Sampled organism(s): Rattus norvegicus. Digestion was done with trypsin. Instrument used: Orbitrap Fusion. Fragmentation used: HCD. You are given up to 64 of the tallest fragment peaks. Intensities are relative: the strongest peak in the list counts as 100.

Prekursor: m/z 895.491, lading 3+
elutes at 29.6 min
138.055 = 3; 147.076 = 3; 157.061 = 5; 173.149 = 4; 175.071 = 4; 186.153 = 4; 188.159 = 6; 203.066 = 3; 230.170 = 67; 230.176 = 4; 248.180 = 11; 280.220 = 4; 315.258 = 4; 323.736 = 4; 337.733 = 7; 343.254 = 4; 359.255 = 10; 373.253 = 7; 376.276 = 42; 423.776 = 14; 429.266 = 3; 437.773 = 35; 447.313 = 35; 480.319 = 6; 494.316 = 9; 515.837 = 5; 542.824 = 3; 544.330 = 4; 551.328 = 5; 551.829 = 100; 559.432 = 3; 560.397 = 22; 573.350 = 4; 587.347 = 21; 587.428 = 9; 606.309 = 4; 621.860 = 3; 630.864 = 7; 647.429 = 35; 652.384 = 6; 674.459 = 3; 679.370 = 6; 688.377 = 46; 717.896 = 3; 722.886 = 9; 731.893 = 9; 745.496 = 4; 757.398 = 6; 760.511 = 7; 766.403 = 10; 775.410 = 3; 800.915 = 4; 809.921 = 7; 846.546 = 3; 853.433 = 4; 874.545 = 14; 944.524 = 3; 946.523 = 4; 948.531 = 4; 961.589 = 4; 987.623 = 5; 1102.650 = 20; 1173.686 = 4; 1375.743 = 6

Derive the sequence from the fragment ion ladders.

The neutral mass of the precursor (m/z 895.491, 3+) is 2683.451 Da.

y ions, from the C-terminus, starting at water plus a proton (19.018):
y1 376.276: +357.258 = K(+229.16)
y2 447.313: +71.037 = A
y3 560.397: +113.084 = L/I
y4 647.429: +87.032 = S
y5 760.511: +113.082 = L/I
y7 961.589: +201.078 = tentatively N + S, order unknown
Remaining mass between the last y ion and MH+: 1722.87 = residues left unassigned

In the b series, reading runs from the N-terminus and begins at a proton (1.007):
b1 587.428: +586.421 = K(+229.16) with the terminal +229.16
b2 674.459: +87.031 = S
b3 745.496: +71.037 = A
b4 874.545: +129.049 = E
b5 987.623: +113.078 = L/I
b6 1102.650: +115.027 = D
b7 1173.686: +71.036 = A
b9 1375.743: +202.057 = tentatively D + S, order unknown

Given the precursor mass, the b ion at 1375.743 and the y ion at 961.589 break bonds that are 348.13 apart: residues left unassigned

These steps get as far as (tmt)-K(tmt)SAELDA[202.057 Da][348.13 Da][201.078 Da]LSLAK(tmt), leaving the gaps open. Mass does not tell L from I, so L stands for either.

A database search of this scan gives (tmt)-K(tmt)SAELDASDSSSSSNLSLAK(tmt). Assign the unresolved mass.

202.057 Da is SD, whose residues add up to 202.059.
348.13 Da is SSSS, whose residues add up to 348.128.
201.078 Da is SN, whose residues add up to 201.075.
Whole peptide: calculated 2683.448 Da, measured 2683.451.

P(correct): 90%
Other possibilities: (tmt)-K(tmt)SAELDASDSSSSNSLSLAK(tmt) (5%)
Interpreted peaks for the leading candidate: 147.076 (internal SS-CO) | 157.061 (internal SS-H2O) | 175.071 (internal SS) | 203.066 (internal SD) | 230.170 (intact tag) | 337.733 (b2(2+)) | 373.253 (b3(2+)) | 376.276 (y1) | 437.773 (b4(2+)) | 447.313 (y2) | 494.316 (b5(2+)) | 542.824 (b6-H2O(2+)) | 551.829 (b6(2+)) | 559.432 (a1) | 560.397 (y3) | 587.347 (b7(2+)) | 587.428 (b1) | 621.860 (b8-H2O(2+)) | 630.864 (b8(2+)) | 647.429 (y4) | 674.459 (b2) | 679.370 (b9-H2O(2+)) | 688.377 (b9(2+)) | 722.886 (b10-H2O(2+)) | 731.893 (b10(2+)) | 745.496 (b3) | 760.511 (y5) | 766.403 (b11-H2O(2+)) | 775.410 (b11(2+)) | 809.921 (b12-H2O(2+)) | 846.546 (a4) | 853.433 (b13-H2O(2+)) | 874.545 (b4) | 961.589 (y7) | 987.623 (b5) | 1102.650 (b6) | 1173.686 (b7) | 1375.743 (b9)